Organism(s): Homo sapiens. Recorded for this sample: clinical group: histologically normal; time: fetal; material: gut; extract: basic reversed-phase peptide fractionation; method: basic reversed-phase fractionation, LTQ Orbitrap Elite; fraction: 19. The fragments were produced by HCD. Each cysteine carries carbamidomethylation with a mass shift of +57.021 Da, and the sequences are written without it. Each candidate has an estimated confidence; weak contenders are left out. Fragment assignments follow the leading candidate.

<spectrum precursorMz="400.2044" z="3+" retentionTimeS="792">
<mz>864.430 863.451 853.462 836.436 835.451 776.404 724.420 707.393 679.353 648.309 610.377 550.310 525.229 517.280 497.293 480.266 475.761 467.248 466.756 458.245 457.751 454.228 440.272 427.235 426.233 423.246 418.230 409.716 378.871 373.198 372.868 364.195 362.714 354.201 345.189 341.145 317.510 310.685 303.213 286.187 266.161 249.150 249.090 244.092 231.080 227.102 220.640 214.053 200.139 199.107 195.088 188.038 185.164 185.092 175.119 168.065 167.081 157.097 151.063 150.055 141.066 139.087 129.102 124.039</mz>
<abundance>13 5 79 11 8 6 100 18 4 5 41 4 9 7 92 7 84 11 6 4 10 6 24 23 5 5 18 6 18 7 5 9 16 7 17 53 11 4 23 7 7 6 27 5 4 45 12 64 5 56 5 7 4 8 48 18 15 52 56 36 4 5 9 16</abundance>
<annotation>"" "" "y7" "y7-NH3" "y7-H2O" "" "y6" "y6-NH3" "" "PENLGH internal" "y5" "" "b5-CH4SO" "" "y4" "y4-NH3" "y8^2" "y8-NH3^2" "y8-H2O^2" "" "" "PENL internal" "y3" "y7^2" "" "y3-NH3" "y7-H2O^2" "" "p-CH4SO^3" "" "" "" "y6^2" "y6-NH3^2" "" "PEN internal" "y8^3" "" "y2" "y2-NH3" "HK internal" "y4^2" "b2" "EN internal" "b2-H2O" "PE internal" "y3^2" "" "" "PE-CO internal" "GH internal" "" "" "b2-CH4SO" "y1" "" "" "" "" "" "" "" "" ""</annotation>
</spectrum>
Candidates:
1. TM[Oxidation]PENLGHKR: almost certain, 99%
Mods: oxidation on M2
Elemental formula: C49H83N17O16S
Calculated mass: 1197.5924 Da
Protein's organism: Homo sapiens